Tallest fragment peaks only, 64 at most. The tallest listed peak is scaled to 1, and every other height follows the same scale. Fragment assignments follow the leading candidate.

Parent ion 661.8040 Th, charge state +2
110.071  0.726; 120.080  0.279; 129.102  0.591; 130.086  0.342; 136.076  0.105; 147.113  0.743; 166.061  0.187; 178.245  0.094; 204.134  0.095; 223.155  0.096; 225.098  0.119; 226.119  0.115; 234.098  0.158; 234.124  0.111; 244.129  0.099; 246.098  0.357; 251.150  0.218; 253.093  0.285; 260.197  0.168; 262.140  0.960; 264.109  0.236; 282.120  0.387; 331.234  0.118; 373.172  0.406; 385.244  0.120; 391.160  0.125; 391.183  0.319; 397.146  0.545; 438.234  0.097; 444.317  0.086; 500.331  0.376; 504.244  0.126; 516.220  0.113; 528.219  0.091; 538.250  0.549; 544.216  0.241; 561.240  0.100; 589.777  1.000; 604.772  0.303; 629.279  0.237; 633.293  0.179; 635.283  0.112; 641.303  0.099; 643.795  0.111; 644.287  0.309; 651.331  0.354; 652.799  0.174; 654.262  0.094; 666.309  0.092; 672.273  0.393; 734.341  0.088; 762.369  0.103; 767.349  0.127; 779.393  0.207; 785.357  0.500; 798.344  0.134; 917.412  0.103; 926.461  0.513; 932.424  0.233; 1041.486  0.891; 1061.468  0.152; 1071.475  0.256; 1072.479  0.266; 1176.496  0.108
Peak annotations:
- y1+ +K, 147.113
- y2+ +D, 262.140
- y3+ +E, 391.183
- y4+ +F, 538.250
- y5+ +L, 651.331
- y6+ +Q, 779.393
- y7+ +F, 926.461
- y8+ +D, 1041.486
- y9++ +H, 589.777
- y10++ +S, 633.293
- b3+ +GSH, 282.120
- b4+ +D, 397.146
- b5+ +F, 544.216
- b6+ +Q, 672.273
- b7+ +L, 785.357
- b8+ +F, 932.424
- b9+ +E, 1061.468
- b10+ +D, 1176.496
- y1-H2O+, 129.102
- y1-NH3+, 130.086
- y2-H2O+, 244.129
- y3-H2O+, 373.172
- y6-NH3+, 762.369
- b3-H2O+, 264.109
- b6-H2O+, 654.262
- b7-H2O+, 767.349
- a5+, 516.220
- p-H2O++, 652.799
- internal SH, 225.098
- internal HD, 253.093
- internal DFQ, 391.160
- internal DFQL, 504.244
- internal HDFQ, 528.219
- imm(H), 110.071
- imm(F), 120.080
Interpretation: GSHDFQLFEDK
Certainty: 0.99
Modified residues: none
Molecular formula: C59H83N15O20
Intensity explained: 72%
Order not shown by the fragments: none

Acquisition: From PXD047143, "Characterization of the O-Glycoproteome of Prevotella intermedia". Origin (species): Prevotella intermedia ATCC 25611 = DSM 20706. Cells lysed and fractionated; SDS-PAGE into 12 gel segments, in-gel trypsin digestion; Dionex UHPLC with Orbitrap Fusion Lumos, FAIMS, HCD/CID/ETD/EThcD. Experimental condition: strain: ATCC 25611. Proteolysis: trypsin. Which instrument? Orbitrap Fusion Lumos.